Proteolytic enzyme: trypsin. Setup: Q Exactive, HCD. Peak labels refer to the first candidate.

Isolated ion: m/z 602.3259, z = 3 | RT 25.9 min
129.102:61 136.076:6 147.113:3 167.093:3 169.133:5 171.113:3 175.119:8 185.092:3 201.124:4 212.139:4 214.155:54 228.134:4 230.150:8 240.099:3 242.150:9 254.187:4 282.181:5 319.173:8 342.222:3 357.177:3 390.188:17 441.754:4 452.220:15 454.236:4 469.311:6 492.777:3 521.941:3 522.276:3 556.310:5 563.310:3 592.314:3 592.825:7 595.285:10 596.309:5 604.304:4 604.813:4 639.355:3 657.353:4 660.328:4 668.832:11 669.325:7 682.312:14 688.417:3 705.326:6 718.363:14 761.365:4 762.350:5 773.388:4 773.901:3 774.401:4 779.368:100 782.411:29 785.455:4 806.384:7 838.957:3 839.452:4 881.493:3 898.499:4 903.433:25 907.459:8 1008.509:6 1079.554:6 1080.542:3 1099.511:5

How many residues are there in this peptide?
Peptide length = 16 residues.

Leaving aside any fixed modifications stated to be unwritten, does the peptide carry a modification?
Yes, report carbamidomethylation on the N-terminus.

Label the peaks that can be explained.
y1 at 175.119 | y3 at 319.173 | y5 at 595.285 | y6 at 682.312 | y7 at 779.368 | y7^2 at 390.188 | y8 at 907.459 | y8^2 at 454.236 | y9 at 1008.509 | y10 at 1079.554 | y11^2 at 604.304 | y12^2 at 668.832 | y13^2 at 718.363 | y14^2 at 782.411 | y14^3 at 521.941 | y15^2 at 838.957 | b2 at 242.150 | b4 at 469.311 | b8 at 898.499 | y7-H2O at 761.365 | y14-NH3^2 at 773.901 | a2 at 214.155 | int PS at 185.092 | int TK-H2O at 212.139 | int TK at 230.150 | int VEQ at 357.177 | y14^3 M+1 at 522.276 | y14-NH3^2 M+1 at 774.401 | y15^2 M+1 at 839.452

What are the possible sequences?
(cam)-AIKVEQATKPSFESGR - 0.85